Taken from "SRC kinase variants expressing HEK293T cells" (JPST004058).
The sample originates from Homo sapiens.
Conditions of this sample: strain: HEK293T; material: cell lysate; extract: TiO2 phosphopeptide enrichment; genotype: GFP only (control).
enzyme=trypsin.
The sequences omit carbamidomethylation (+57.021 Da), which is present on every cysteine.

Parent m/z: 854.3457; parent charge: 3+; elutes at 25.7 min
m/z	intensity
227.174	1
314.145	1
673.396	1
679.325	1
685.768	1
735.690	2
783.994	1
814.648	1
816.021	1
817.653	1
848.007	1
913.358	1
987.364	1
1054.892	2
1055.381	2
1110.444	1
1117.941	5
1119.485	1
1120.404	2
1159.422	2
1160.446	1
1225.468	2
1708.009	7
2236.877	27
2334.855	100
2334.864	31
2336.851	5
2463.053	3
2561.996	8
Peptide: LLPEGEET[+79.9663]LESDDEKDEHTS[+79.9663]K
Confidence: very low
Lower-ranked matches: LLPEGEETLES[+79.9663]DDEKDEHTS[+79.9663]K (very low); LLPEGEET[+79.9663]LES[+79.9663]DDEKDEHTSK (very low); LLPEGEETLESDDEKDEHT[+79.9663]S[+79.9663]K (very low)
The site of the modification is ambiguous.
Measured neutral mass: 2560.015 Da
Peak assignments (top candidate):
b2+: 227.174
y11++: 685.768
y17++: 1054.892
y19-NH3++: 1159.422
y19-H3PO4+: 2236.877
y19+: 2334.855